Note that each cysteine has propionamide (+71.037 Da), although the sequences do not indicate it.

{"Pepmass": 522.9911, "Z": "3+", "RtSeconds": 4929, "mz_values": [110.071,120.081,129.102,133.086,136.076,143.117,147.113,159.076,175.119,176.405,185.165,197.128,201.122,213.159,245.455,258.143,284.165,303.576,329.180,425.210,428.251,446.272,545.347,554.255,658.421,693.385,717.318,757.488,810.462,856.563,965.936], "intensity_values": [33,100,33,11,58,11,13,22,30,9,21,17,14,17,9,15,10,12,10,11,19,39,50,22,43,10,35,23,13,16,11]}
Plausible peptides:
1) ASGLVPSVVVLVATVR	0.99
Formula: C71H127N19O20
Mass error: +0.6 ppm
Backbone bonds with an ion: 9 of 15
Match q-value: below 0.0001
From protein: Monofunctional C1-tetrahydrofolate synthase, mitochondrial (MTHFD1L, Q0VCR7)
Organism: Bos taurus
Observed mass: 1565.951 Da
Order taken from the database: A1-S2, G3-L4, P6-V8, A13-V15
Peak annotations: 175.12 -> y1 +R | 446.27 -> y4 +ATV | 545.35 -> y5 +V | 658.42 -> y6 +L | 757.49 -> y7 +V | 856.56 -> y8 +V | 159.08 -> b2 +AS | 329.18 -> b4 +GL | 428.25 -> b5 +V | 810.46 -> b9 | 693.39 -> b8-H2O | 258.14 -> internal-SGL

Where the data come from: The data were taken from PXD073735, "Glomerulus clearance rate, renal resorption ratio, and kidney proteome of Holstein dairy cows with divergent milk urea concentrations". Species sampled: Bos taurus. Recorded for this sample: strain: German Holstein; material: kidney cortex and medulla; medium: total mixed ration, 15% crude protein. Digestion protease: trypsin. The experiment used Q Exactive HF as its mass spectrometer.